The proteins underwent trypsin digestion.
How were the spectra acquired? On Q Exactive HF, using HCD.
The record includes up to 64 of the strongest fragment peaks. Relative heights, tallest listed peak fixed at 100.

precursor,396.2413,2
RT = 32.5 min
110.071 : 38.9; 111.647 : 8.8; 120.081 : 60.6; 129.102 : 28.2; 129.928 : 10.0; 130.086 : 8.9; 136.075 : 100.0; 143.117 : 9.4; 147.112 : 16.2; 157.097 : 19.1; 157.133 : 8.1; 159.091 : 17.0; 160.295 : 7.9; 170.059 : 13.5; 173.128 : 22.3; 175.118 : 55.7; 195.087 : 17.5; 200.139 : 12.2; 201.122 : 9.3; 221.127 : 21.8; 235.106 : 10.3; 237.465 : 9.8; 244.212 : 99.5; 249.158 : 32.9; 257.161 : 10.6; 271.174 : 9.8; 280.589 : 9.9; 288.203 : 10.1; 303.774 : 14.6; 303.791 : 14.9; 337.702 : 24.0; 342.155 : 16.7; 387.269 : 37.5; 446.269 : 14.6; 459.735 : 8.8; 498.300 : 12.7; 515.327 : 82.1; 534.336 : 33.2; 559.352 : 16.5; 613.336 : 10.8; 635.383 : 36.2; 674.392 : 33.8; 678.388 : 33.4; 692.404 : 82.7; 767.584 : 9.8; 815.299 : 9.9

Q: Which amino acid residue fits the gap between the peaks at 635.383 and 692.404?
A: Gap 57.021: glycine (G), residue mass 57.021.

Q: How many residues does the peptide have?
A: The peptide has 7 residues.

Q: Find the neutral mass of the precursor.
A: 790.468 Da, from (m/z − 1.00728) × 2.

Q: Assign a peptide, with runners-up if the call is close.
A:
  VGTFLVR, probability 0.95

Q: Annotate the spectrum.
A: [(120.081, "Imm-F"), (129.102, "a2"), (157.097, "b2"), (175.118, "y1"), (257.161, "y2-NH3"), (337.702, "y6-H2O(2+)"), (387.269, "y3"), (534.336, "y4"), (635.383, "y5"), (674.392, "y6-H2O"), (692.404, "y6")]